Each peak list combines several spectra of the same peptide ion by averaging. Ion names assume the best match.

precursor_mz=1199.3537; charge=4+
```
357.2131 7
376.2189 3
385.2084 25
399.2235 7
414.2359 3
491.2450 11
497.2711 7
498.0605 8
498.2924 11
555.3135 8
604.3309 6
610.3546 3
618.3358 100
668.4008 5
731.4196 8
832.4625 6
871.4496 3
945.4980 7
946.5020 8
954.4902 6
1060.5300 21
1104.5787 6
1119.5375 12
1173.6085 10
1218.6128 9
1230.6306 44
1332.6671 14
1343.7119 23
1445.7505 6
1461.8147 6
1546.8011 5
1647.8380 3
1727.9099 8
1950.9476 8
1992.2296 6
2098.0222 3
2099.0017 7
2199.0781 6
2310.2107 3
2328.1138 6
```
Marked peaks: 618.3358: y5 | 731.4196: y6 | 832.4625: y7 | 946.5020: y8 | 1104.5787: y10 | 1218.6128: y11 | 1332.6671: y12 | 1445.7505: y13 | 1546.8011: y14 | 1647.8380: y15 | 1950.9476: y18 | 2098.0222: y19 | 2099.0017: y19 iso1 | 2199.0781: y20
Best match: QSSAAGSATNVGVQILDRTGAALALDGATFSSETTLNNGTNTIPFQAR [very likely]
Mods: none; Calculated mass: 4793.3856 Da; Explained intensity: 42%; Bonds covered: 13 of 47

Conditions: Taxonomy: Escherichia coli. Fragmentation was done with HCD.